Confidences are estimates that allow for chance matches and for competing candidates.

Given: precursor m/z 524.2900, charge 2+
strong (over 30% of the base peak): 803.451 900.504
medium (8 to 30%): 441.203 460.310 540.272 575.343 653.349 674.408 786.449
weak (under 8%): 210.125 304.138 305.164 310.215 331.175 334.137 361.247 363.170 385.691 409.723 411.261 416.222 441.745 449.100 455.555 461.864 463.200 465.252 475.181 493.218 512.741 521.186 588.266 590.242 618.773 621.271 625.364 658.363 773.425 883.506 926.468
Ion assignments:
ion	m/z
y8+	900.504
y7+	803.451
y6+	674.408
y4+	460.310
y5+	575.343
internal-PEVDVL	653.349
y3+	361.247
y8-H2O++	441.745
b5+	588.266
Proposed sequence: FPEVDVLTK (confidence 99%)
Mods: none
Formula: C49H78N10O15
Monoisotopic mass: 1046.5648 Da
Error: +0.6 ppm
Share of listed intensity explained: 57%
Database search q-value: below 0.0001

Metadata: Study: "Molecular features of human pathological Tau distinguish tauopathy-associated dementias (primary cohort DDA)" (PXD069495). Origin (species): Homo sapiens. Sample conditions: material: cerebral cortex; clinical group: Alzheimer disease; extract: sarkosyl-insoluble fraction. Protease used: trypsin. Note that the instrument was timsTOF Pro.